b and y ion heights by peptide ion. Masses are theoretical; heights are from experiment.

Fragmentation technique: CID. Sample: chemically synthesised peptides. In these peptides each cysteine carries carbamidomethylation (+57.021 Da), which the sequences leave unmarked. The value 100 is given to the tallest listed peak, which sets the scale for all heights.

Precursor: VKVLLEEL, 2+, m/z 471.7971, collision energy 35
228.1707 [43] [b2]
261.1445 [32] [y2]
327.2391 [10] [b3]
341.7285 [19] [b6^2]
390.1871 [52] [y3]
406.2498 [27] [b7^2]
440.3231 [93] [b4]
503.2711 [80] [y4]
553.4072 [100] [b5]
616.3552 [13] [y5]
682.4498 [73] [b6]
715.4236 [77] [y6]
811.4924 [69] [b7]
843.5186 [7] [y7]

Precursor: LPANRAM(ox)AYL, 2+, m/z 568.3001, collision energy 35
211.1441 [3] [b2]
282.1812 [2] [b3]
295.1652 [15] [y2]
366.2024 [5] [y3]
385.7025 [4] [b7^2]
396.2242 [1] [b4]
421.2211 [11] [b8^2]
463.2317 [3] [y8^2]
502.7527 [92] [b9^2]
511.7580 [100] [y9^2]
513.2377 [3] [y4]
552.3253 [7] [b5]
584.2748 [2] [y5]
623.3624 [6] [b6]
740.3760 [2] [y6]
770.3978 [20] [b7]
841.4349 [26] [b8]
854.4189 [7] [y7]
925.4560 [18] [y8]
1004.4982 [7] [b9]
1022.5088 [7] [y9]

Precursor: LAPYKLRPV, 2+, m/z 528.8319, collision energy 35
185.1284 [1] [b2]
215.1390 [2] [y2]
371.2401 [2] [y3]
421.7660 [2] [b7^2]
436.7713 [100] [y7^2]
470.2924 [5] [b8^2]
472.2898 [8] [y8^2]
484.3242 [6] [y4]
612.4191 [5] [y5]
775.4825 [2] [y6]
842.5247 [3] [b7]
872.5353 [5] [y7]

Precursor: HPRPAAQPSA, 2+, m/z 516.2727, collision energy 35
235.1190 [4] [b2]
274.1397 [51] [y3]
315.6772 [1] [b6^2]
379.7065 [8] [b7^2]
391.2201 [14] [b3]
402.1983 [3] [y4]
428.2328 [6] [b8^2]
447.7432 [22] [y9^2]
471.7488 [59] [b9^2]
488.2728 [10] [b4]
630.3470 [11] [b6]
641.3253 [5] [y7]
758.4056 [100] [b7]
797.4265 [3] [y8]
894.4792 [22] [y9]

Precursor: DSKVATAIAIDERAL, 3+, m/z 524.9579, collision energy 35
203.1390 [2] [y2]
331.1612 [2] [b3]
337.1794 [1] [b7^2]
359.2401 [27] [y3]
393.7214 [29] [b8^2]
429.2400 [48] [b9^2]
430.2296 [19] [b4]
450.7611 [5] [y8^2]
486.2797 [42] [y9^2]
488.2827 [15] [y4]
501.2667 [3] [b5]
543.2955 [5] [b11^2]
602.3144 [2] [b6]
603.3097 [68] [y5]
607.8168 [3] [b12^2]
673.3515 [15] [b7]
685.8674 [29] [b13^2]
716.3937 [31] [y6]
721.3859 [100] [b14^2]
786.4356 [18] [b8]
787.4308 [18] [y7]
857.4727 [28] [b9]

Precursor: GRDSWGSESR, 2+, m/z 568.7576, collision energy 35
175.1190 [5] [y1]
214.1299 [5] [b2]
262.1510 [65] [y2]
268.1272 [1] [y5^2]
329.1568 [16] [b3]
330.1484 [2] [b6^2]
391.1936 [2] [y3]
416.1888 [3] [b4]
438.1858 [3] [b8^2]
478.2256 [4] [y4]
481.7018 [1] [b9^2]
535.2471 [21] [y5]
540.2469 [3] [y9^2]
602.2681 [6] [b5]
659.2896 [5] [b6]
721.3264 [13] [y6]
746.3217 [8] [b7]
808.3584 [36] [y7]
875.3642 [100] [b8]
923.3854 [21] [y8]
962.3962 [9] [b9]

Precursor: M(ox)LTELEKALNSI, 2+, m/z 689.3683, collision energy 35
219.1339 [12] [y2]
261.1267 [31] [b2]
333.1768 [29] [y3]
362.1744 [12] [b3]
431.2230 [2] [b7^2]
444.2635 [2] [y8^2]
446.2609 [6] [y4]
466.7415 [4] [b8^2]
491.2170 [16] [b4]
517.2980 [11] [y5]
523.2836 [12] [b9^2]
559.3086 [6] [y10^2]
580.3050 [43] [b10^2]
604.3011 [25] [b5]
615.8506 [44] [y11^2]
623.8210 [82] [b11^2]
645.3930 [37] [y6]
733.3437 [32] [b6]
774.4356 [43] [y7]
861.4387 [16] [b7]
887.5197 [28] [y8]
932.4758 [23] [b8]
1016.5623 [28] [y9]
1045.5598 [100] [b9]
1117.6100 [40] [y10]
1159.6028 [29] [b10]
1230.6940 [2] [y11]
1246.6348 [2] [b11]